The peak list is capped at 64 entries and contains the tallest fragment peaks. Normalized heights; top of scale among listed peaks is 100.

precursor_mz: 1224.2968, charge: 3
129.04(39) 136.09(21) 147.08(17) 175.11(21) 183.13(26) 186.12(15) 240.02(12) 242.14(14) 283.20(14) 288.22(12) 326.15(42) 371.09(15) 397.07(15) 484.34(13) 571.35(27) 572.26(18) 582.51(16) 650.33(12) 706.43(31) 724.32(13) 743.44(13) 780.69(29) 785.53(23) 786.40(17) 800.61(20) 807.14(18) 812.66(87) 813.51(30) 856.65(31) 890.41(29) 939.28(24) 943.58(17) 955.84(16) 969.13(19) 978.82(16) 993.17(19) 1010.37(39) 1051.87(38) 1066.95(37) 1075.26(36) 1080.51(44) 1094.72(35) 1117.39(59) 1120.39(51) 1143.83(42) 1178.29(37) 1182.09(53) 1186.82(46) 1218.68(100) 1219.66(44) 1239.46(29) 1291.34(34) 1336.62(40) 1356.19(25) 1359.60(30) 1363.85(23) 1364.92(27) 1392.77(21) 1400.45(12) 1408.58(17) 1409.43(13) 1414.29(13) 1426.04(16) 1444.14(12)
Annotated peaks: 147.08: y1 +K | 780.69: y14 2+ | 1364.92: y24 2+ | 1408.58: y25 2+ +S | 939.28: y25 3+ | 1444.14: y26 2+ +A | 242.14: b2 +KI | 371.09: b3 +E | 186.12: b3 2+ | 484.34: b4 +I | 571.35: b5 +S | 785.53: b7 +TI | 856.65: b8 +A | 943.58: b9 +S | 800.61: b14 2+ | 955.84: b17 2+ +VNP | 1120.39: b21 2+ | 129.04: y1-H2O | 743.44: y6-H2O | 1218.68: precursor-H2O 3+ | 136.09: imm(Y)
Rank 1: KIEISTIASNYHLEVNPSDAGNSDRVVIQEMLK
Chance of being right: 90%
Alternative assignments: nothing close
Error: +0.4 ppm; Bonds covered: 12 of 32; Observed mass: 3669.869 Da

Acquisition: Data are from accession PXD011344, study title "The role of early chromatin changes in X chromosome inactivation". Sample from Mus musculus. Recorded for this sample: strain: TX1072 female embryonic stem cell line or derived clone; material: embryonic stem cell nuclear extract; extract: anti-FLAG immunoprecipitation, on-bead digest. Proteolysis was carried out with trypsin. Acquired on Orbitrap Fusion with HCD. Low-resolution MS/MS; allow 0.5 m/z on fragment masses.